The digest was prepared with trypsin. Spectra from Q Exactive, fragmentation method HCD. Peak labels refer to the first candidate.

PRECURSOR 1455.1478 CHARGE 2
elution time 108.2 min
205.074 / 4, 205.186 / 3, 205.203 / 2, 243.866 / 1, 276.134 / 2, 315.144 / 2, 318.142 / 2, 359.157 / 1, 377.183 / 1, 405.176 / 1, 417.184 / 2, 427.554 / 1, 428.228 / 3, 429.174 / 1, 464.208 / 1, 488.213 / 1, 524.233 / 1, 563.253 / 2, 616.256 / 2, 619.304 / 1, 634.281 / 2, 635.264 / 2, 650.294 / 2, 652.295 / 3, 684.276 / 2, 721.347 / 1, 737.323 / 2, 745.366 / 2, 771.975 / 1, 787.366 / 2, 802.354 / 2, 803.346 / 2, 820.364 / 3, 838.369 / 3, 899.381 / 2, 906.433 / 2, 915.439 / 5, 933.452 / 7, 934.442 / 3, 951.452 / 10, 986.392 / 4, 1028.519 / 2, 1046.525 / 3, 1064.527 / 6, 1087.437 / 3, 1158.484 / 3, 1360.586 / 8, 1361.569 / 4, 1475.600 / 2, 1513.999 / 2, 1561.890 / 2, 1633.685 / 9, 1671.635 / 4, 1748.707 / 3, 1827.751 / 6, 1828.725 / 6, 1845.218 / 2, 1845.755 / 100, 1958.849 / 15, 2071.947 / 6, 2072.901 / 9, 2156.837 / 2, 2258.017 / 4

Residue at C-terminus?
R, arginine.

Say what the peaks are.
{"684.28": "y5", "899.38": "y7", "986.39": "y8", "1087.44": "y9", "1158.48": "y10", "1360.59": "y12", "1475.60": "y13", "1633.69": "y15", "1748.71": "y16", "1845.76": "y17", "1958.85": "y18", "2071.95": "y19", "2258.02": "y20", "524.23": "b5", "652.30": "b6", "838.37": "b7", "951.45": "b8", "1064.53": "b9", "1827.75": "y17-H2O", "1828.73": "y17-NH3", "359.16": "b4-H2O", "634.28": "b6-H2O", "635.26": "b6-NH3", "820.36": "b7-H2O", "933.45": "b8-H2O", "934.44": "b8-NH3", "1046.53": "b9-H2O", "276.13": "int FQ", "315.14": "int QW", "377.18": "int TFQ", "428.23": "int QWL"}

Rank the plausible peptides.
1. TSSTFQWLIPDSADTTATSTNC[+57.0215]AYDR - 99%

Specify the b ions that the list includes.
b5, b6, b7, b8 and b9.

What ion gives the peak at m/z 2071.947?
mz=2071.947; ion=y19; description=the last 19 residues (LIPDSADTTATSTNCAYDR), charge 1+

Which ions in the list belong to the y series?
y5, y7, y8, y9, y10, y12, y13, y15, y16, y17, y18, y19 and y20.